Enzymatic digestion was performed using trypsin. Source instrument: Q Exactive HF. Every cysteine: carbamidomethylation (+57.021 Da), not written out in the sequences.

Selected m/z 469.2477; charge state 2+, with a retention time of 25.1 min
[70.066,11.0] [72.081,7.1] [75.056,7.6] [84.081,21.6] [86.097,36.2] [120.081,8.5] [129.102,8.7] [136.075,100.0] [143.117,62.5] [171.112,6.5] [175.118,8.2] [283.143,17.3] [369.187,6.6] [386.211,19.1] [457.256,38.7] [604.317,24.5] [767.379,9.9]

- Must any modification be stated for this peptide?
  None.

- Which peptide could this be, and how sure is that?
  #1 GIYFAPNR - 99%

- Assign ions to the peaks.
  Y immonium 136.075, a2+ 143.117, L/I immonium 86.097, y5+ 604.317, y3+ 386.211, P immonium 70.066, y6+ 767.379, F immonium 120.081, y1+ 175.118, y3-NH3+ 369.187, b2+ 171.112

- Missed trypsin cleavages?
  Missed sites: 0.

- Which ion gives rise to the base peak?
  mz=136.075; ion=Y immonium; description=the immonium ion of tyrosine